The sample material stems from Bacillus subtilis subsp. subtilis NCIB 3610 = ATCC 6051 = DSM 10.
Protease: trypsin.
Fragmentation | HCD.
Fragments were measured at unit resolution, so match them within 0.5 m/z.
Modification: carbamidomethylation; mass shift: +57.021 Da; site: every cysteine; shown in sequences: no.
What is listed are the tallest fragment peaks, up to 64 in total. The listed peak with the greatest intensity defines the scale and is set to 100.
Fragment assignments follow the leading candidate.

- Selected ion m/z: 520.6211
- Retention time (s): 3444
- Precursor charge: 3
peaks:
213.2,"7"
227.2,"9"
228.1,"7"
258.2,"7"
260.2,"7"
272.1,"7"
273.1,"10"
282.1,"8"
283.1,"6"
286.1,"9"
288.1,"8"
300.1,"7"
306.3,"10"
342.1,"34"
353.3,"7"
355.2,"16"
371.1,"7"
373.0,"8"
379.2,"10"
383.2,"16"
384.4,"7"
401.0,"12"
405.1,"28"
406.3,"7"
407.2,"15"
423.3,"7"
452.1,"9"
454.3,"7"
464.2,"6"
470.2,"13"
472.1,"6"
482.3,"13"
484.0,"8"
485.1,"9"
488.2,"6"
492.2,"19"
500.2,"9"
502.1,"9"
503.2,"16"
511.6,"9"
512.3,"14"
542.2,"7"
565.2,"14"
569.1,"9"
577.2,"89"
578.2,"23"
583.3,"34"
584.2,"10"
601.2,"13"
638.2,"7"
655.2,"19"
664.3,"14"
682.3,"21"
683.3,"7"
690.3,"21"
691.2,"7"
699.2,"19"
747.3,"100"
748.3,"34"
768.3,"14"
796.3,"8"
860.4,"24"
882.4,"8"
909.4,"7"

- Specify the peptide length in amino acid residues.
  It has 15 residues.

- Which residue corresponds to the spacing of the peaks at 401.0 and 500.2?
  The peaks are 99.2 apart, matching valine (V) with residue mass 99.1.

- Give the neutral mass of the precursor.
  By the relation M = (m/z − 1.00728) × 3, M is 1558.841 Da.

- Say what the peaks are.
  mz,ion
342.1,b7-H2O++ or b7-NH3++
383.2,b4-H2O
401.0,b4
405.1,y3
406.3,y3 isotope
407.2,b8++
482.3,b5-H2O
492.2,b10++
500.2,b5
503.2,y4-NH3
577.2,y5
578.2,y5 isotope
583.3,b6-H2O
584.2,b6-H2O isotope
601.2,b6
682.3,b7-H2O
683.3,b7-H2O isotope
690.3,y6
691.2,y6 isotope
747.3,y7
748.3,y7 isotope
860.4,y8

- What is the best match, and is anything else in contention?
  {"ESAIVTVIGLGDVMR": "99%"}

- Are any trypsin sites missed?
  Missed cleavages: none.

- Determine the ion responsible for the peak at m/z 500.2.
  That peak, m/z 500.2, is b5: the first 5 residues (ESAIV), charge 1+.